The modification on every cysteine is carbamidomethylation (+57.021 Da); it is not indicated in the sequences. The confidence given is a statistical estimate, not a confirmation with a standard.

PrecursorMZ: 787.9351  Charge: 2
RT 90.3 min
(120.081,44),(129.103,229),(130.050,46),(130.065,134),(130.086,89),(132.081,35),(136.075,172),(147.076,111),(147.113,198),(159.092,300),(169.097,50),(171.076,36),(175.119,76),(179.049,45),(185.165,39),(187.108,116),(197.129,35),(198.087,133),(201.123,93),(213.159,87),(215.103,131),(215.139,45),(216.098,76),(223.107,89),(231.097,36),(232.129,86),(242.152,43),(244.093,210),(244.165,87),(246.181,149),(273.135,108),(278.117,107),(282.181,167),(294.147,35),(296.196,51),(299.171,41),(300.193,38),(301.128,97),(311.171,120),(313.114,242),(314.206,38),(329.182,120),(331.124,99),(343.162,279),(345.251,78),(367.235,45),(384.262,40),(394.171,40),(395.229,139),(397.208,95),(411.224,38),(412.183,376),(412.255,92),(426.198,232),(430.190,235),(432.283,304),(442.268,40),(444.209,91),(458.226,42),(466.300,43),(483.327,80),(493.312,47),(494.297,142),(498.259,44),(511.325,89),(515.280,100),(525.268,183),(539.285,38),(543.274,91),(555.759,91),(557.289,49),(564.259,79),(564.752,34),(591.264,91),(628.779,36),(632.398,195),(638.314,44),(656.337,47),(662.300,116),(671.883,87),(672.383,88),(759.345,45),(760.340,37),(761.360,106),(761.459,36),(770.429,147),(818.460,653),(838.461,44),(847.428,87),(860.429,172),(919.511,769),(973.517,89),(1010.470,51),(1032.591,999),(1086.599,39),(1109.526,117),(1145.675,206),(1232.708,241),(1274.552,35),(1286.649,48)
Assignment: VDQSILTGESISVVK (0.99)
PTMs: none
Mass error: -0.4 ppm
Intensity explained: 61%
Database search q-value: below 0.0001
From protein: Calcium-transporting ATPase (NEMVEDRAFT_v1g160437, A7RM93)
Position in protein: 175-189
Protein's organism: Nematostella vectensis
Annotated peaks:
mz,ion
129.103,y(1)-18
130.086,y(1)-17
147.113,y(1)
187.108,a(2)
197.129,int(LT-18)
198.087,int(QS-18)
201.123,int(SI)
215.103,b(2)
215.139,int(LT)
216.098,int(QS)
244.093,int(DQ)
246.181,y(2)
282.181,int(ISV-18)
296.196,int(SIL-18)
300.193,int(ISV)
311.171,int(QSI-18)
313.114,int(DQS-18)
314.206,int(SIL)
329.182,int(QSI)
331.124,int(DQS)
343.162,b(3)
345.251,y(3)
412.183,b(4)-18
430.190,b(4)
432.283,y(4)
442.268,int(QSIL)
444.209,int(DQSI)
515.280,a(5)
525.268,b(5)-18
543.274,b(5)
632.398,y(6)
671.883,y(13)-18^2
672.383,y(13)-17^2
818.460,y(8)
919.511,y(9)
1032.591,y(10)
1145.675,y(11)
1232.708,y(12)

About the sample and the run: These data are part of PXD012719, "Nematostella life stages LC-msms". Taxonomy: Nematostella vectensis. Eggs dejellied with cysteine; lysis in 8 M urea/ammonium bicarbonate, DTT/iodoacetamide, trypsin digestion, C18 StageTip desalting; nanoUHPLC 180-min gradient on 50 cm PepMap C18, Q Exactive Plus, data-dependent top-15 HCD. Proteolytic enzyme: trypsin. MS2 fragmentation method: HCD.